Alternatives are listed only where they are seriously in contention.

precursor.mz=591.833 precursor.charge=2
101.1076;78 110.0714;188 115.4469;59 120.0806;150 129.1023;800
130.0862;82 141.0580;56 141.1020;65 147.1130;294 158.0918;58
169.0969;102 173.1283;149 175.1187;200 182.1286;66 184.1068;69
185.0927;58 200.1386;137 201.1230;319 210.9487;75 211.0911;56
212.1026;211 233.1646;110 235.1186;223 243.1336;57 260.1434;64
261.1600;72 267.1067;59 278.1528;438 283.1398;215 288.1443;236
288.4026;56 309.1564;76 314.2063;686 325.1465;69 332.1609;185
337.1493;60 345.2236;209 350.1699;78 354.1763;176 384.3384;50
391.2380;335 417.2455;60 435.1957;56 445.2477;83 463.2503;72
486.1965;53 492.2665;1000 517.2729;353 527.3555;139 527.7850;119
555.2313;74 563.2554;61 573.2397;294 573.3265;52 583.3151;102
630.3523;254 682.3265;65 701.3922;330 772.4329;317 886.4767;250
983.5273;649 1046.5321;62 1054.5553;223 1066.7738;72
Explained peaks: {"y1": 175.1187, "y3": 345.2236, "y5": 517.2729, "y6": 630.3523, "y7": 701.3922, "y8": 772.4329, "y9": 886.4767, "y10": 983.5273, "y10++": 492.2665, "y11": 1054.5553, "y11++": 527.7850, "b2": 200.1386, "y1-NH3": 158.0918, "b2-H2O": 182.1286, "a1": 101.1076, "parent-NH3++": 583.3151, "int APN": 283.1398, "int APNA": 354.1763}
ID: KAPNAALGDAVR
Posterior probability: 99%
Theoretical neutral mass: 1181.6517 Da; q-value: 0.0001; Measured neutral mass: 1181.651 Da

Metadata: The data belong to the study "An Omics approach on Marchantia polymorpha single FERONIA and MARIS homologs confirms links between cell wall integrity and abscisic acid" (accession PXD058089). Species: Marchantia polymorpha. The proteins underwent trypsin digestion. How were the spectra acquired? On Q Exactive Plus, using HCD.